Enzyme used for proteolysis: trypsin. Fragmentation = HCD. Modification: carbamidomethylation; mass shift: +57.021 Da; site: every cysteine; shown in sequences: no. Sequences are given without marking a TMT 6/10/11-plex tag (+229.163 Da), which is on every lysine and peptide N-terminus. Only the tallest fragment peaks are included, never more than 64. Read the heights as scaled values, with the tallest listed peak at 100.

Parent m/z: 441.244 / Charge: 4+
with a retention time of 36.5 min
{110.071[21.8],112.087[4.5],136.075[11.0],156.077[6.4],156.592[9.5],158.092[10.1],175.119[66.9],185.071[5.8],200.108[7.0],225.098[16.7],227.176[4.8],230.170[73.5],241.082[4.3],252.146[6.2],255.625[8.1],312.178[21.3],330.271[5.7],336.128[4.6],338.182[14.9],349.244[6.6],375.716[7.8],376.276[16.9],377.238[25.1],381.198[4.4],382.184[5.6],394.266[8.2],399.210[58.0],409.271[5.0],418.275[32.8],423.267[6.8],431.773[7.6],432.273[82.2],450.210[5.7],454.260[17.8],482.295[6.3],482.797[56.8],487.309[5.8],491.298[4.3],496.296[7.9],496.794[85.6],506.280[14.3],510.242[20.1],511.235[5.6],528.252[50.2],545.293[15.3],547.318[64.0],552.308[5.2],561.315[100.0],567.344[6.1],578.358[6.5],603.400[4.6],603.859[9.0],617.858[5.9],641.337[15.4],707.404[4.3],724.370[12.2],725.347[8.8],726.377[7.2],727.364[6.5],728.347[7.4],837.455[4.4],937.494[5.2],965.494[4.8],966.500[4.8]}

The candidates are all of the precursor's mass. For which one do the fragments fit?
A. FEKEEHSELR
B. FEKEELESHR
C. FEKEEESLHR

B

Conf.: confident, 99%
Matched peaks: 175.119 y1; 312.178 y2; 156.592 y2++; 399.210 y3; 200.108 y3++; 528.252 y4; 641.337 y5; 450.210 y7++; 377.238 b1; 506.280 b2; 432.273 b3++; 496.794 b4++; 561.315 b5++; 617.858 b6++; 158.092 y1-NH3; 381.198 y3-H2O; 382.184 y3-NH3; 510.242 y4-H2O; 255.625 y4-H2O++; 423.267 b3-H2O++; 552.308 b5-H2O++; 349.244 a1; 225.098 internal SH; 487.309 internal EK; 110.071 immonium H; 112.087 immonium R-NH3; 230.170 tag ion